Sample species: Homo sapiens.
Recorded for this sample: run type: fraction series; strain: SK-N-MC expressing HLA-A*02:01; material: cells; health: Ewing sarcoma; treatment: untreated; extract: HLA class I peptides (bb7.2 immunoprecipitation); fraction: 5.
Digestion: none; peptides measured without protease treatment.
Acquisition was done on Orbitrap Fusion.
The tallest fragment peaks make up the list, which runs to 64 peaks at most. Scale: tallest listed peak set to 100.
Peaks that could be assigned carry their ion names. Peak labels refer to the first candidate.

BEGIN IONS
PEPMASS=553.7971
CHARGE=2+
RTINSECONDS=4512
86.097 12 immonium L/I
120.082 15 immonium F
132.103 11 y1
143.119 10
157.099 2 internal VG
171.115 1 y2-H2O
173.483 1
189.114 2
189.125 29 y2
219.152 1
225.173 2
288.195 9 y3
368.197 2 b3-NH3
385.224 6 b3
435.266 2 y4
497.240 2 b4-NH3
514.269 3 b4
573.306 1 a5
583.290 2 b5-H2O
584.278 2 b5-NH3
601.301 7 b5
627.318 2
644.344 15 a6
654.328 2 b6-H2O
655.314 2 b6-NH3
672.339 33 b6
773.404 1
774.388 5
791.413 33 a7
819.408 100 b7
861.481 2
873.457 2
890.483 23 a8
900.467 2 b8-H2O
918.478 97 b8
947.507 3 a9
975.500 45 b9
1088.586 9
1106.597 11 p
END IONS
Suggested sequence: RLDESAFVGL
Posterior probability: 99%
Elemental formula: C49H79N13O16 | Backbone bonds with an ion: 7 of 9 | Protein match: Leucine-rich repeats and immunoglobulin-like domains protein 2 (LRIG2, O94898) | Residues: 325-334 | Taxon: Homo sapiens